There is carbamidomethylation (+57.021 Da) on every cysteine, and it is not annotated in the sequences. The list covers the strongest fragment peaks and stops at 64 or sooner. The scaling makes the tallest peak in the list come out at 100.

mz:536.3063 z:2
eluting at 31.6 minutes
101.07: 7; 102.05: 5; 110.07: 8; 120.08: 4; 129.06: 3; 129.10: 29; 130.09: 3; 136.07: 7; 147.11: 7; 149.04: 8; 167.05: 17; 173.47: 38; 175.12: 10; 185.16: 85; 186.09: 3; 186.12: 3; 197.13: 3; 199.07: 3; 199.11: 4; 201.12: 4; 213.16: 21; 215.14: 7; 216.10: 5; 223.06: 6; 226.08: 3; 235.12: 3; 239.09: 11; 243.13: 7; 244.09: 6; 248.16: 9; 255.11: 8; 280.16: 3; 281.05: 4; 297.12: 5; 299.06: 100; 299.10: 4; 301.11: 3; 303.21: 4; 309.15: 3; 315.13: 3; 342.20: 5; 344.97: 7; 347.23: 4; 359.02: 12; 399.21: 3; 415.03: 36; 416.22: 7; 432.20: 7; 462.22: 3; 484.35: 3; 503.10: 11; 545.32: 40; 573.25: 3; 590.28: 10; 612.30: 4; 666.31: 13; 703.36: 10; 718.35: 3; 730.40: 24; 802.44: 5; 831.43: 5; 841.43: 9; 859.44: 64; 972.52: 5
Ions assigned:
y1 +K: 147.11
y2 +T: 248.16
y3 +V: 347.23
y5 +PT: 545.32
y7 +GQ: 730.40
y8 +E: 859.44
y9 +I: 972.52
b2 +VI: 213.16
b3 +E: 342.20
b4 +G: 399.21
y1-H2O: 129.10
y1-NH3: 130.09
y8-H2O: 841.43
a2: 185.16
internal EGQ-H2O: 297.12
internal EGQ: 315.13
imm. Q: 101.07
imm. E: 102.05
Interpretation: VIEGQPTVTK - confident
Chemical formula: C47H82N12O16; Precursor mass error: +0.8 ppm; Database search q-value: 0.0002; Protein's organism: Labeo rohita; Neutral mass: 1070.598 Da

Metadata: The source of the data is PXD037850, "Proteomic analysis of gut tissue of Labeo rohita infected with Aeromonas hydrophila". The sample analysed here came from Labeo rohita. Recorded for this sample: material: intestine tissue; treatment: vehicle (PBS injection); time: 48 hours post infection. enzyme=trypsin. Instrument: Orbitrap Fusion; fragmentation: HCD.